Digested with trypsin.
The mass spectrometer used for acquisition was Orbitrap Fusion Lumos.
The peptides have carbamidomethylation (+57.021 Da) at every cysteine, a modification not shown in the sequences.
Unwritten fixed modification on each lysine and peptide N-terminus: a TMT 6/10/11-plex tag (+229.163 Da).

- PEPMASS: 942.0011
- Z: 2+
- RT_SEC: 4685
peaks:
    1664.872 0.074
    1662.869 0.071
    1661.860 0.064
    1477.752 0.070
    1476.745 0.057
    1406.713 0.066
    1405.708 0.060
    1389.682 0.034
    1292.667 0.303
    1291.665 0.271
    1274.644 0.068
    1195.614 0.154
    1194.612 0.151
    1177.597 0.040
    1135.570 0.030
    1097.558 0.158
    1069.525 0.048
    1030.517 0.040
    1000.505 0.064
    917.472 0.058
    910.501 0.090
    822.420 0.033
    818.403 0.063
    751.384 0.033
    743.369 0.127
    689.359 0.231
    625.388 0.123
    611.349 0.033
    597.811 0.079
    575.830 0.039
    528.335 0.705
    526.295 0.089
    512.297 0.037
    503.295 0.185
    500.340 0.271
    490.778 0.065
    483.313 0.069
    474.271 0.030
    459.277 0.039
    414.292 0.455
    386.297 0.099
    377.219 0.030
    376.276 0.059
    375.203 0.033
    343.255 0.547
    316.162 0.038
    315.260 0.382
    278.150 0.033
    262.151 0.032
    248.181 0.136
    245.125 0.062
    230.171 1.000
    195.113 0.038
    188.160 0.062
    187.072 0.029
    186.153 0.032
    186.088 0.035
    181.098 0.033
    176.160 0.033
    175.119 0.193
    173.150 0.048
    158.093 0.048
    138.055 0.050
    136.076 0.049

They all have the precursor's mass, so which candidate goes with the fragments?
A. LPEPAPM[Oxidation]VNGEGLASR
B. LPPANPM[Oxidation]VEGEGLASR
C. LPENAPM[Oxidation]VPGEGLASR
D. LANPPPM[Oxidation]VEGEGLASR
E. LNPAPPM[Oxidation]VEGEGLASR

Answer: D

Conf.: 0.99
Annotation:
y1-NH3: 158.093
y1: 175.119
int(AN): 186.088
int(EG): 187.072
int(PP): 195.113
intact tag: 230.171
y2-NH3: 245.125
y2: 262.151
a1: 315.260
y3-NH3: 316.162
b1: 343.255
a2: 386.297
b2: 414.292
a3: 500.340
y5: 503.295
b3: 528.335
b4: 625.388
y7: 689.359
y8: 818.403
y9: 917.472
y10-CH4SO: 1000.505
y11-CH4SO: 1097.558
y12-CH4SO: 1194.612
y12-CH4SO isotope: 1195.614
y13-CH4SO: 1291.665
y13-CH4SO isotope: 1292.667
y14-CH4SO: 1405.708
y14-CH4SO isotope: 1406.713
y15-CH4SO: 1476.745
y15-CH4SO isotope: 1477.752